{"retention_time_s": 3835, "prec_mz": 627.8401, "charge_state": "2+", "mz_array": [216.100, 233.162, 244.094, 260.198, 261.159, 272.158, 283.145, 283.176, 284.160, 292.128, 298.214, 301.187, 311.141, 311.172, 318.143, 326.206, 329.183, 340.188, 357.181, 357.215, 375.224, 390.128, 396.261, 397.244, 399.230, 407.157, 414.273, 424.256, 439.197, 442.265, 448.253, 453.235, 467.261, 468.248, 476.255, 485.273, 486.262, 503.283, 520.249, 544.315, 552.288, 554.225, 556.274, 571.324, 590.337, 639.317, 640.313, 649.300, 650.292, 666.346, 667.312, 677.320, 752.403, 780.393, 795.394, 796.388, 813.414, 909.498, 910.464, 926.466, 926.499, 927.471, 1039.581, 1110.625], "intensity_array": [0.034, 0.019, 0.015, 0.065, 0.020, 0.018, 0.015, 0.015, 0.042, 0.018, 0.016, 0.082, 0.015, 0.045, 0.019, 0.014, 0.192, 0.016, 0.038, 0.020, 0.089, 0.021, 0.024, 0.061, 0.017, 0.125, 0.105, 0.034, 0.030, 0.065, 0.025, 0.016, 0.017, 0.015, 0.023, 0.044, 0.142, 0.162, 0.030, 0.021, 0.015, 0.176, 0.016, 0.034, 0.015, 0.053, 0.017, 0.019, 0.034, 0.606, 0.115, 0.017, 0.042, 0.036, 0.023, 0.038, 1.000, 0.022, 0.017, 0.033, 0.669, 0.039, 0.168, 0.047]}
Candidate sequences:
1) GSALLFYQDLK (confidence 65%)
2) GSAILFYQDLK (confidence 30%)
The I/L forms fit the peaks equally well.
Peak identities under the best match:
y2	260.198
y3	375.224
y4	503.283
y5	666.346
y6	813.414
y7	926.499
y8	1039.581
y9	1110.625
b3	216.100
b4	329.183
b5	442.265
b7	752.403
y3-H2O	357.215
y4-H2O	485.273
y4-NH3	486.262
y6-H2O	795.394
y6-NH3	796.388
b4-H2O	311.172
b5-H2O	424.256
b6-H2O	571.324
a4	301.187
a5	414.273
QD internal	244.094
LF internal	261.159
SAL internal	272.158
FY-CO internal	283.145
YQ internal	292.128
ALL internal	298.214
FY internal	311.141
YQD internal	407.157
FYQ internal	439.197
FYQD internal	554.225

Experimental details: The sample was taken from Adineta vaga. Experimental condition: material: whole animal soluble protein extract. The sample was digested using trypsin. Source instrument: timsTOF Pro.